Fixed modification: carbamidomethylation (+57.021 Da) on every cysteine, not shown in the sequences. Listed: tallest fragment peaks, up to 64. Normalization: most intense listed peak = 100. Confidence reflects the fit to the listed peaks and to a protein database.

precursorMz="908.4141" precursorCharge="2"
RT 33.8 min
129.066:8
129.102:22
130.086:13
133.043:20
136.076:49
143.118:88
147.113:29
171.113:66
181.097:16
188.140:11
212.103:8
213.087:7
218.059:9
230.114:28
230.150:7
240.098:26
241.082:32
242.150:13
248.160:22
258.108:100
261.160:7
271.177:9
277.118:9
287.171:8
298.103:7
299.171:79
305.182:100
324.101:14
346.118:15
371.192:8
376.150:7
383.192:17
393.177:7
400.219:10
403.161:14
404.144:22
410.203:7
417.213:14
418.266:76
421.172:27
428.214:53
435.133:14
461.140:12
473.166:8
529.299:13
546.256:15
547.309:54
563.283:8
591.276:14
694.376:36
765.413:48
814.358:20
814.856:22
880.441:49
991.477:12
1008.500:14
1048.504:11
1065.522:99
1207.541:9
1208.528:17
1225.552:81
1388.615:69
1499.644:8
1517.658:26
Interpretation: GLQEYCGQDAFELGTK
Reliability: firm, 99%
Other contenders: -
PTMs: only the fixed ones
Monoisotopic mass: 1814.8145 Da
Bond coverage: 14 of 15
Protein match: Lipoprotein (VSAL_I1341, B6EKE2)
Location: 74-89
Stretches of unproven order: G1-L2
Peak identities: 129.102: y1-H2O, 130.086: y1-NH3, 133.043: imm. C(cam), 136.076: imm. Y, 143.118: a2, 147.113: y1, 171.113: b2, 218.059: internal CG, 230.114: internal QE-CO, 230.150: y2-H2O, 240.098: internal QE-H2O, 242.150: internal LQ, 248.160: y2, 258.108: internal QE, 271.177: a3, 277.118: internal FE, 287.171: y3-H2O, 299.171: b3, 305.182: y3, 324.101: internal YC, 346.118: internal CGQ, 371.192: internal LQE, 400.219: a4, 403.161: internal QEY-H2O, 410.203: b4-H2O, 418.266: y4, 421.172: internal QEY, 428.214: b4, 529.299: y5-H2O, 547.309: y5, 563.283: a5, 591.276: b5, 694.376: y6, 765.413: y7, 814.358: y14-H2O++, 814.856: y14-H2O++ M+1, 880.441: y8, 991.477: y9-NH3, 1008.500: y9, 1065.522: y10, 1207.541: y11-H2O, 1208.528: y11-NH3, 1225.552: y11, 1388.615: y12, 1499.644: y13-H2O, 1517.658: y13

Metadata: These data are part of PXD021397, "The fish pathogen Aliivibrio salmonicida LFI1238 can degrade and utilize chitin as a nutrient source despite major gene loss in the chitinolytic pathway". The sample was sourced from Aliivibrio salmonicida LFI1238. Sample details: strain: LFI1238; medium: minimal medium with 1% beta-chitin as sole carbon source; time: mid-exponential phase. Protease used: trypsin. Instrument: Q Exactive; fragmentation: HCD.